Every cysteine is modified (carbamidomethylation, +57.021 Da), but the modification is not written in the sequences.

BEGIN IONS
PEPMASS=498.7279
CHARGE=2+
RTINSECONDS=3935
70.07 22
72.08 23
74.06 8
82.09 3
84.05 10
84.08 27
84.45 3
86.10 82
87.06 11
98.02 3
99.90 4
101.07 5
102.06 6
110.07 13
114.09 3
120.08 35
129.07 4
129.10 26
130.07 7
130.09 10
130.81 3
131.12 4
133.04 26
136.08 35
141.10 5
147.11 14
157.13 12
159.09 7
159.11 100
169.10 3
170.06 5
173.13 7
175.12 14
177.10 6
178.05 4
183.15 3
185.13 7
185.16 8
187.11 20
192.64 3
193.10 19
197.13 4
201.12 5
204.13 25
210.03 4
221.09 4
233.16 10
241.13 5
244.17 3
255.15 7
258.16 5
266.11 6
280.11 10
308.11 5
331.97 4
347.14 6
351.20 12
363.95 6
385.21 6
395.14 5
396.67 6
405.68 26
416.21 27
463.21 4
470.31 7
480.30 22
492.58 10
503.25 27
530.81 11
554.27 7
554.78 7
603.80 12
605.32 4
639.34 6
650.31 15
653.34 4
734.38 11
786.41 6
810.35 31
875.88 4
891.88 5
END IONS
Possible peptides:
  SVCFSPDGK - 99%
Error: +3.0 ppm | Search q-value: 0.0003 | Measured neutral mass: 995.441 Da | Residues whose order the peaks leave open: S1-V2, P6-D7
Assignments: 70.07 is imm. P | 72.08 is imm. V | 84.08 is imm. K-NH3 | 120.08 is imm. F | 129.10 is y1-H2O | 130.09 is y1-NH3 | 133.04 is imm. C(cam) | 147.11 is y1 | 159.11 is a2 | 169.10 is b2-H2O | 187.11 is b2 | 204.13 is y2 | 347.14 is b3 | 395.14 is internal CFS | 396.67 is y7-H2O++ | 405.68 is y7++ | 416.21 is y4 | 503.25 is y5 | 650.31 is y6 | 810.35 is y7

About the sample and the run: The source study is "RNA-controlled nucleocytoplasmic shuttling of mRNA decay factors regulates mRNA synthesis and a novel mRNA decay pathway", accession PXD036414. The sample was prepared from Saccharomyces cerevisiae. Sample details: treatment: anti-FLAG pull-down (bait Xrn1-FLAG); extract: SDS-PAGE in-gel tryptic digest. The protein sample was treated with trypsin for digestion. Instrument used: Q Exactive. Fragmentation used: HCD.